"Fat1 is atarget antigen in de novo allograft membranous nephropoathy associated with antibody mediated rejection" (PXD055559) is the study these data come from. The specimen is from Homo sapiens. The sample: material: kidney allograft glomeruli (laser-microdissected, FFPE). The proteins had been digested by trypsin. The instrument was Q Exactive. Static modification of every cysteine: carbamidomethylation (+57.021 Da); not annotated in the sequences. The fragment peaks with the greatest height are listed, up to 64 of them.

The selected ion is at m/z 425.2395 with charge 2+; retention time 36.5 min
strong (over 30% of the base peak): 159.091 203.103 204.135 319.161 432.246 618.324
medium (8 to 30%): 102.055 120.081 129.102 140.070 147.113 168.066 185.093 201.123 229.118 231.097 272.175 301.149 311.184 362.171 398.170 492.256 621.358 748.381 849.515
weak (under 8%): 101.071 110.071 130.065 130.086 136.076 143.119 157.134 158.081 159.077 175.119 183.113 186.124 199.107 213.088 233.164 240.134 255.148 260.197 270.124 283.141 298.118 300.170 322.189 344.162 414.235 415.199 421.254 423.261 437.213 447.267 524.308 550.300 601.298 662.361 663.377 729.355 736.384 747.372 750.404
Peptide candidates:
1. LDPTYLK 0.90
Modifications: none | Monoisotopic mass: 848.4644 Da | Bonds covered: 6 of 6 | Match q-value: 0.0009
Ions assigned:
ion	m/z
y1-H2O	129.102
y1-NH3	130.086
imm. Y	136.076
y1	147.113
a2	201.123
b2	229.118
y2	260.197
y5++	311.184
y3	423.261
y4	524.308
y5	621.358
y6	736.384
Another precursor seems to contribute: TEWLDGK/2 at m/z 424.71, with y2 204.135, b2 231.097, y3 319.161, y4 432.246, y5 618.324, y6 747.372